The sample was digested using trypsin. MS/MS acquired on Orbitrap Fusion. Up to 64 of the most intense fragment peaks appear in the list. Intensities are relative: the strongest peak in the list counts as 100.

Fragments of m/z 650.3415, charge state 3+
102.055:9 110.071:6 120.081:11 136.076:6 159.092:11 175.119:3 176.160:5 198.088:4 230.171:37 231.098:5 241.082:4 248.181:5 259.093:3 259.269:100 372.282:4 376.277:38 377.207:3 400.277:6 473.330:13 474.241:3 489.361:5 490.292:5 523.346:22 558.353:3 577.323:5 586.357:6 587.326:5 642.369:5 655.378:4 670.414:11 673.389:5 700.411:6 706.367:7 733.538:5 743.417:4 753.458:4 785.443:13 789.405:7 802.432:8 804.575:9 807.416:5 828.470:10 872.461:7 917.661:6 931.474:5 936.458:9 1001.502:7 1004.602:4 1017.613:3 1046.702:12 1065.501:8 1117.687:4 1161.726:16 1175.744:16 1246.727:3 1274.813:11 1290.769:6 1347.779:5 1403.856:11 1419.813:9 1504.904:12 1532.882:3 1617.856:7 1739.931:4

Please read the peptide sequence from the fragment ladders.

For precursor m/z 650.3415 and charge 3+: neutral mass 1948.003 Da.

With water plus a proton (19.018) as the starting point, the y ladder from the C-terminus reads:
y1 376.277: +357.259 = K(+229.16)
y2 523.346: +147.069 = F
y3 670.414: +147.068 = F
y4 785.443: +115.029 = D
Step from the final y ion to the whole peptide (MH+): 1163.57 = residues not identified by this step

In the b series, reading runs from the N-terminus and begins at a proton (1.007):
b1 377.207: +376.200 = M(+15.99) with the terminal +229.16
b2 490.292: +113.085 = L/I
b3 577.323: +87.031 = S
b4 706.367: +129.044 = E
b5 807.416: +101.049 = T
b6 936.458: +129.042 = E
b7 1065.501: +129.043 = E

Between the cleavages of b 1065.501 and y 785.443, by the precursor mass: 99.07 = V

Calculated mass 1947.991 Da; matched peptide [TMT6plex]-M[Oxidation]ISETEEVDFFK[TMT6plex]. The mass differences alone cannot distinguish L from I.

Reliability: 90%
Peak labels: y1 +K[TMT6plex] (376.277); y2 +F (523.346); y3 +F (670.414); y4 +D (785.443); b1 +[TMT6plex]-M[Oxidation] (377.207); b2 +I (490.292); b3 +S (577.323); b4 +E (706.367); b5 +T (807.416); b6 +E (936.458); b7 +E (1065.501); b4-CH4SO (642.369); b5-CH4SO (743.417); b5-H2O (789.405); b6-CH4SO (872.461); b7-CH4SO (1001.502); imm. E (102.055); imm. F (120.081); whole tag (230.171)